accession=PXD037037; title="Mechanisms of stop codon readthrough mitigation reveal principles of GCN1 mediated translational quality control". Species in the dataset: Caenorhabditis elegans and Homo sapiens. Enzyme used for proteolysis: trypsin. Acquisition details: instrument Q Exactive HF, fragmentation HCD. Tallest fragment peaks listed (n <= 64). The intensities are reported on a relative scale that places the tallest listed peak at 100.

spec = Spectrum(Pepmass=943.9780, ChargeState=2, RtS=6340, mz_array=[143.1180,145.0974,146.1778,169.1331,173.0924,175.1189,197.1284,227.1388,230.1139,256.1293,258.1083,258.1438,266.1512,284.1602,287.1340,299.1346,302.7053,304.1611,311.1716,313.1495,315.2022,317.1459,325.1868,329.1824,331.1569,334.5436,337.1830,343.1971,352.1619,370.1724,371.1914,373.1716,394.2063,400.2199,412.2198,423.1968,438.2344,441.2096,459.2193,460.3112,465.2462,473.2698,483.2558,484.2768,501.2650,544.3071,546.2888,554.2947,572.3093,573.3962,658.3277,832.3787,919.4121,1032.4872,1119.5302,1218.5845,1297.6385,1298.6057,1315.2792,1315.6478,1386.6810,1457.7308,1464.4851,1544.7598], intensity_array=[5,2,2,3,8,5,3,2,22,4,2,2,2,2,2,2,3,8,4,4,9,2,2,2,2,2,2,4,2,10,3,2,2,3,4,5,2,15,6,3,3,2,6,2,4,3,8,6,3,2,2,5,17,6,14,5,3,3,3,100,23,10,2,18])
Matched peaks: 175.1189 y1 | 304.1611 y2 | 546.2888 y4 | 832.3787 y7 | 919.4121 y8 | 1032.4872 y9 | 1119.5302 y10 | 1218.5845 y11 | 1315.6478 y12 | 658.3277 y12 2+ | 1386.6810 y13 | 1457.7308 y14 | 1544.7598 y15 | 173.0924 b2 | 230.1139 b3 | 343.1971 b4 | 501.2650 b6 | 572.3093 b7 | 287.1340 y2-NH3 | 1297.6385 y12-H2O | 1298.6057 y12-NH3 | 325.1868 b4-H2O | 412.2198 b5-H2O | 483.2558 b6-H2O | 554.2947 b7-H2O | 145.0974 a2 | 315.2022 a4 | 473.2698 a6 | 544.3071 a7 | 169.1331 PV-CO internal | 197.1284 PV internal | 258.1438 GIS internal | 266.1512 PVS-H2O internal | 284.1602 PVS internal | 329.1824 AGIS internal | 484.2768 PVSIS internal
Peptide call: TAGISAAPVSISGNDLEER
Reliability: firm
Close rivals: none close
Molecular formula: C78H131N23O31; Monoisotopic mass: 1885.9381 Da; Precursor error: +1.8 ppm; Explained intensity: 77%; Measured neutral mass: 1885.941 Da; Order not shown by the fragments: T1-A2, G13-D15, L16-E17